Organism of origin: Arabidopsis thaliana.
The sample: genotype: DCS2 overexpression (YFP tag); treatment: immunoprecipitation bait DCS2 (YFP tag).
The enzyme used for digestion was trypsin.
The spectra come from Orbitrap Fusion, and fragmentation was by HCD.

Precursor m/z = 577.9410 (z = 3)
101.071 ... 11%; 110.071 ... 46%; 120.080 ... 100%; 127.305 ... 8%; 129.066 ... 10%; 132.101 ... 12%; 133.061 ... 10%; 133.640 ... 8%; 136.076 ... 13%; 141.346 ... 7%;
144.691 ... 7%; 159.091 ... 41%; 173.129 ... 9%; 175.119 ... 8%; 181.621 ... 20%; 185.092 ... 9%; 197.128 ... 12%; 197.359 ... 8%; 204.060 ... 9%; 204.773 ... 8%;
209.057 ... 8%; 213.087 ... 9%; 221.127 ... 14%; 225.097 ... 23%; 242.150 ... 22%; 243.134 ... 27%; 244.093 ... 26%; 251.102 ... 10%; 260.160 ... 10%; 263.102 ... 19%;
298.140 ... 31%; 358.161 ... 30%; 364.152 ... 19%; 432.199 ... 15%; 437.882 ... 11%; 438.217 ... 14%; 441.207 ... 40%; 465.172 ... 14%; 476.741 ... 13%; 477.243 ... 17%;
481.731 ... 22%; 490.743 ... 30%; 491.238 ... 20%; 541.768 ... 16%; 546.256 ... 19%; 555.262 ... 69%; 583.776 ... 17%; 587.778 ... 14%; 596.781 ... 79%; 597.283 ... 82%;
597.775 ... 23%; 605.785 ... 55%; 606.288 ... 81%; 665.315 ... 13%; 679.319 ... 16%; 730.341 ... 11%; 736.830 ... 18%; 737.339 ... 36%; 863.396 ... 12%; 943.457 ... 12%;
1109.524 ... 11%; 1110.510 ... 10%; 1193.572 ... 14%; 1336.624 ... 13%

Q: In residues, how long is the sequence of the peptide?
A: Number of residues: 16.

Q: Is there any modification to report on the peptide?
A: No, there is none to report.

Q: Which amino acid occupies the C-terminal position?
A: Leucine or isoleucine, symbol L/I.

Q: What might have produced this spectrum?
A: HSGRPGGMTVETFDQL, 99%

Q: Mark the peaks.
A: 101.071 [Imm-Q] | 110.071 [Imm-H] | 120.080 [Imm-F] | 132.101 [y1] | 225.097 [b2] | 242.150 [y2-H2O] | 243.134 [y2-NH3] | 244.093 [int DQ] | 260.160 [y2] | 263.102 [int FD] | 358.161 [y3-NH3] | 364.152 [int TFD] | 432.199 [b9-H2O²⁺] | 438.217 [b4] | 441.207 [b9²⁺] | 481.731 [b10-H2O²⁺] | 490.743 [b10²⁺] | 546.256 [b11-H2O²⁺] | 555.262 [b11²⁺] | 596.781 [b12-H2O²⁺] | 597.283 [b12-NH3²⁺] | 605.785 [b12²⁺] | 606.288 [y5-NH3] | 679.319 [b13²⁺] | 736.830 [b14²⁺] | 863.396 [b9-H2O] | 1109.524 [b11]

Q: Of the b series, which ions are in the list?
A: b2, b4, b9, b10, b11, b12, b13 and b14.

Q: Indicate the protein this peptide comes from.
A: Large ribosomal subunit protein uL13c (RPL13, Q9SYL9), residues 167 to 182.

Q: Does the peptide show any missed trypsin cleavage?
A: Count: 0.

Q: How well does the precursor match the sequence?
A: Using the theoretical m/z of 577.9421, one obtains an error of -2.0 ppm.